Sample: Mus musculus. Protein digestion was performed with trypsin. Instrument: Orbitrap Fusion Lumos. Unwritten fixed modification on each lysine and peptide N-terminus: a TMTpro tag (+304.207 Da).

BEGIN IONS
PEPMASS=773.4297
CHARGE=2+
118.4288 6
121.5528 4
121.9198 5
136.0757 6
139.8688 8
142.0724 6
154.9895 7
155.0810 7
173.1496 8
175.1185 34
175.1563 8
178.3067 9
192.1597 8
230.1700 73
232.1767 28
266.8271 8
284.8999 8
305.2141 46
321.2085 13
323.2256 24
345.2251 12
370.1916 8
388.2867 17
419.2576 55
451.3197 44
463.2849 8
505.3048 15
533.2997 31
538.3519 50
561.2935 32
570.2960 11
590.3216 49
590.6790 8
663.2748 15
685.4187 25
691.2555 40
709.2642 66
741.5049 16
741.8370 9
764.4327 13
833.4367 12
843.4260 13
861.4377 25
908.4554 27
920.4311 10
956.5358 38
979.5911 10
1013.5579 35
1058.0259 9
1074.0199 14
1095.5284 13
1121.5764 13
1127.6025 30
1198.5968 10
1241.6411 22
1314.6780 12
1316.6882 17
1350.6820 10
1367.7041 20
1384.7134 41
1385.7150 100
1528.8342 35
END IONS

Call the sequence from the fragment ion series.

The precursor's neutral mass is 1544.845 Da, given m/z 773.4297 and charge 2+.

y ions: C-terminus first, starting mass water plus a proton (19.018):
y1 451.3197: +432.3019 = K(+304.21)
y2 538.3519: +87.0322 = S
y3 685.4187: +147.0668 = F
y? 956.5358: +271.1171 = perhaps D + R (order unknown)
y? 1013.5579: +57.0221 = G
y? 1127.6025: +114.0446 = N
Step from the final y ion to the whole peptide (MH+): 418.25 = N with the terminal +304.21

b series, reading in from the N-terminus, initial value a proton (1.007):
b1 419.2576: +418.2503 = N with the terminal +304.21
b2 533.2997: +114.0421 = N
b3 590.3216: +57.0219 = G
b? 861.4377: +271.1161 = perhaps D + R (order unknown)
b? 1095.5284: +234.0907 = perhaps A + Y, or F + S (order unknown)
Delta mass, final b ion to full peptide (MH+ minus water): 432.31 = K(+304.21)

These steps get as far as NNG[gap 271.1161]FSK, leaving the gaps open.

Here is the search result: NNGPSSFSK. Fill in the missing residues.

Gap 271.1161 -> PSS (271.117)
The peptide's calculated mass is 1544.844 Da.

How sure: firm
Assignments: y1+ (451.3197), y2+ (538.3519), y3+ (685.4187), y6+ (956.5358), y7+ (1013.5579), y8+ (1127.6025), b1+ (419.2576), b2+ (533.2997), b3+ (590.3216), b6+ (861.4377), b8+ (1095.5284), b6-H2O+ (843.4260), a2+ (505.3048), whole tag (305.2141)